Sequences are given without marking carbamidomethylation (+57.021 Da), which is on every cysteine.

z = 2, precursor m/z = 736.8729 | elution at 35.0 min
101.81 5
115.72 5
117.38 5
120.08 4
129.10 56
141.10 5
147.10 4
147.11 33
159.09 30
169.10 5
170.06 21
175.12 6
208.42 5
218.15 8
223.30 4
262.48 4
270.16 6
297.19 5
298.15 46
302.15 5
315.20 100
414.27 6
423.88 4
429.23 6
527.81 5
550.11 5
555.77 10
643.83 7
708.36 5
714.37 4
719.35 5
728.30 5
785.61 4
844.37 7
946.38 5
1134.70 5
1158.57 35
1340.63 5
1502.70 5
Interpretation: WKNSDEADLVPAK
Posterior probability: 0.99
Modifications: none
Calculated mass: 1471.7307 Da
Explained intensity: 71%
Cleavages seen: 8 of 12
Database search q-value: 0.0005
Measured neutral mass: 1471.731 Da
Labelled peaks: y1 147.11; y2 218.15; y3 315.20; y4 414.27; y11 1158.57; y12++ 643.83; b3 429.23; b8 946.38; y1-H2O 129.10; y3-H2O 297.19; b2-NH3 298.15; internal PA-CO 141.10; internal PA 169.10; W immonium 159.09

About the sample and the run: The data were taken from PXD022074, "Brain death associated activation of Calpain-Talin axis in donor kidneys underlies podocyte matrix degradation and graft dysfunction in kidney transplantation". Source species: Homo sapiens. Sample details: run type: fraction series; material: kidney cortex biopsy, pooled; fraction: gel slice 19. Protease for the digest: trypsin. Spectra were acquired on Q Exactive HF.